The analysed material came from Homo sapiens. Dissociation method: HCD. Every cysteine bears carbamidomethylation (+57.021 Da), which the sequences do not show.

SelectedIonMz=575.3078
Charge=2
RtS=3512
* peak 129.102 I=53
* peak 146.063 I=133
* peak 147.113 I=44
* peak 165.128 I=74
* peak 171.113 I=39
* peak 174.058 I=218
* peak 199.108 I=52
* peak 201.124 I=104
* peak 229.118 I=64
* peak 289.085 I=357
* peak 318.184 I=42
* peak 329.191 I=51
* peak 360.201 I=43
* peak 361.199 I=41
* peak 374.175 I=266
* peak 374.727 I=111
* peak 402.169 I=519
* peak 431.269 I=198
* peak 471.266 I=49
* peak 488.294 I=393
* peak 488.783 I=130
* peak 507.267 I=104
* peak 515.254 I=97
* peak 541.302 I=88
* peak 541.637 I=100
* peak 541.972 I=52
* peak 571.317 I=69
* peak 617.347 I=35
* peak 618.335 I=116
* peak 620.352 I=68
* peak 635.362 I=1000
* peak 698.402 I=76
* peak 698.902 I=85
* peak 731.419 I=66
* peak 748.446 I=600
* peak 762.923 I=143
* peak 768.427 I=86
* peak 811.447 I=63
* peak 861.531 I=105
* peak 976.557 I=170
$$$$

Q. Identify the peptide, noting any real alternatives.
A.
* [Acetyl]-MDLIFGRQK [firm, 99%]

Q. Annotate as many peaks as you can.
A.
129.102  y1-H2O+
146.063  a1+
147.113  y1+
174.058  b1+
201.124  int(DL-CO)
229.118  int(DL)
289.085  b2+
318.184  y5++
361.199  int(FGR)
374.175  a3+
374.727  y6++
402.169  b3+
431.269  y3+
471.266  y4-NH3+
488.294  y4+
488.783  y8++
515.254  b4+
618.335  y5-NH3+
635.362  y5+
731.419  y6-NH3+
748.446  y6+
861.531  y7+
976.557  y8+

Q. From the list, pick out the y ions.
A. y1, y3, y4, y5, y6, y7 and y8.

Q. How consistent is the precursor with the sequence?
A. Computed m/z 575.3079, giving -0.1 ppm error.

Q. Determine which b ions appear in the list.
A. b1, b2, b3 and b4.

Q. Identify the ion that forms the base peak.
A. The annotation at m/z 635.362 is y5+, which stands for the last 5 residues (FGRQK), charge 1+.